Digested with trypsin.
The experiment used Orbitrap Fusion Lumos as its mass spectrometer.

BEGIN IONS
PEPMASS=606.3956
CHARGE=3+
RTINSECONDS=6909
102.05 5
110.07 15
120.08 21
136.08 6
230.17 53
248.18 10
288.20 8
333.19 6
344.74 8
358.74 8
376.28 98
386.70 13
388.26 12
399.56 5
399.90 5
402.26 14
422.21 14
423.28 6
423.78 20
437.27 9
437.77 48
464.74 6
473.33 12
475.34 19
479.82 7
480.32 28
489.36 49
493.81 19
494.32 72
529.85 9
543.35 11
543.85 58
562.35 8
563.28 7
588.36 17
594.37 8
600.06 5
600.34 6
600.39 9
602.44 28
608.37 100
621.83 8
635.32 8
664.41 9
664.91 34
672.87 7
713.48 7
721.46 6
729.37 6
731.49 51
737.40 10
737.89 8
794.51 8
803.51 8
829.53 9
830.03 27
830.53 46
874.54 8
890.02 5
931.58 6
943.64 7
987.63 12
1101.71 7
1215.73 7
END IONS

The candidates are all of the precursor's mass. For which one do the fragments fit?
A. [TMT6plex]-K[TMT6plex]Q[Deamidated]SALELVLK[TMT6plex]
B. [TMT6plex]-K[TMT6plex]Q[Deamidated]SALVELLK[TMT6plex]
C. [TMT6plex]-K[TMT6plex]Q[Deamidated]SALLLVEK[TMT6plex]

Final answer: B, [TMT6plex]-K[TMT6plex]Q[Deamidated]SALVELLK[TMT6plex]. For the b and y ions, the match counts are 13 for A, 18 for B and 11 for C.

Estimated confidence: 99%
Ions assigned:
m/z 608.37: b7++
m/z 376.28: y1
m/z 494.32: b5++
m/z 543.85: b6++
m/z 230.17: tag ion
m/z 731.49: y4
m/z 489.36: y2
m/z 437.77: b4++
m/z 664.91: b8++
m/z 602.44: y3
m/z 402.26: b3++
m/z 987.63: b5
m/z 600.39: prec-H2O+++
m/z 874.54: b4
m/z 803.51: b3
m/z 358.74: b2++
m/z 1101.71: y8
m/z 1215.73: b7
m/z 713.48: y4-H2O
m/z 943.64: y6
m/z 721.46: b9++
m/z 102.05: imm. E